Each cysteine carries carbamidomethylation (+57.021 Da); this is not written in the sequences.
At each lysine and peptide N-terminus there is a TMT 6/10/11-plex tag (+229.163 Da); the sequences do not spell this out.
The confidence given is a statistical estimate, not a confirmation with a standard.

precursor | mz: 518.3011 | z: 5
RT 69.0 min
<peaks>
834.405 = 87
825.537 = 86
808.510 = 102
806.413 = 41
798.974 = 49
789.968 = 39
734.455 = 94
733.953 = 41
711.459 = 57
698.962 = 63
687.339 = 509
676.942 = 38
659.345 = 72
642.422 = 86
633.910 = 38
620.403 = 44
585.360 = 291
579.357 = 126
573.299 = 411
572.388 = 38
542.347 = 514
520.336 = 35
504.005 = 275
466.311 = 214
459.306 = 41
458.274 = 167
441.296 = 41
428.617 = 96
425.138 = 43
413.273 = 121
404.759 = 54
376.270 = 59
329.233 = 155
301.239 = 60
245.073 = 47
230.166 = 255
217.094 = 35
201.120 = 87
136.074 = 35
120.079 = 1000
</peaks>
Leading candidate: VEDNFEDIITKPPVRK - 0.99
PTMs: only the fixed ones; Monoisotopic mass: 2586.4990 Da; Mass error: -11.5 ppm; Explained intensity: 88%; Backbone bonds with an ion: 11 of 15; From protein: Cytoplasmic dynein 1 light intermediate chain 1 (Dync1li1, Q8R1Q8); Location: 345-360; Species: Mus musculus; Measured neutral mass: 2586.469 Da; Order not shown by the fragments: T10-K11, P12-R15
Explained peaks: 376.270 is y1; 825.537 is y5; 413.273 is y5²⁺; 642.422 is y7²⁺; 428.617 is y7³⁺; 698.962 is y8²⁺; 466.311 is y8³⁺; 504.005 is y9³⁺; 542.347 is y10³⁺; 585.360 is y11³⁺; 329.233 is b1; 458.274 is b2; 573.299 is b3; 687.339 is b4; 834.405 is b5; 711.459 is y4-NH3; 808.510 is y5-NH3; 404.759 is y5-NH3²⁺; 633.910 is y7-NH3²⁺; 301.239 is a1; 659.345 is a4; 806.413 is a5; 245.073 is internal ED; 441.296 is internal TK-H2O; 459.306 is internal TK; 572.388 is internal ITK; 120.079 is immonium F; 230.166 is cleaved tag

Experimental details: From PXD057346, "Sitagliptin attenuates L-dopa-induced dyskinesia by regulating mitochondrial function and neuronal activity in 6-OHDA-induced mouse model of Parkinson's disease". The biological source of the sample is Mus musculus. The sample: run type: fraction series; material: striatum; mixed conditions: vehicle + L-dopa and sitagliptin + L-dopa; fraction: fraction 05. Protease: trypsin. Data were collected with HCD fragmentation on Orbitrap Exploris 240.